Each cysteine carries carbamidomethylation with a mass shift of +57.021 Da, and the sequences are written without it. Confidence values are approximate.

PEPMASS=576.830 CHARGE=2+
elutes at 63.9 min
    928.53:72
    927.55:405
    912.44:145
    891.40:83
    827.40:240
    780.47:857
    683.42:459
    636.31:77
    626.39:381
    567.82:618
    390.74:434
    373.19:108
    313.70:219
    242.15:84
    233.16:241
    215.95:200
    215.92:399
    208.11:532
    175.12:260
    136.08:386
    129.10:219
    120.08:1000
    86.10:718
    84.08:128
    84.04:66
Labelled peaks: 120.08 F immonium, 780.47 y8+, 86.10 L/I immonium, 567.82 precursor-H2O++, 208.11 b2-H2O+, 683.42 y7+, 390.74 y8++, 927.55 y9+, 626.39 y6+, 175.12 y1+, 313.70 y6++, 373.19 b3+, 242.15 internal-GLA, 84.04 Q-NH3 immonium
Plausible peptides:
#1 QPFPGPGLAIR: secure, 99%
Modified residues: none | Formula: C54H85N15O13 | Matched intensity: 74% | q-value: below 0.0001 | Protein match: GMP synthase [glutamine-hydrolyzing] (guaA, Q8DU81) | Position in protein: 393-403 | Taxon: Streptococcus mutans | Order not shown by the fragments: Q1-P2, P6-I10

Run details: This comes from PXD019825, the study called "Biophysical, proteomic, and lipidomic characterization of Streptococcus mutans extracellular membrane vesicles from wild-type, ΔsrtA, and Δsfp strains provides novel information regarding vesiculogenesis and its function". The biological source of the sample is Streptococcus mutans serotype C. Sample details: material: cytoplasmic membrane; medium: Terleckyj defined medium; genotype: sfp deletion. The proteins underwent trypsin digestion. Acquisition instrument: Q Exactive HF.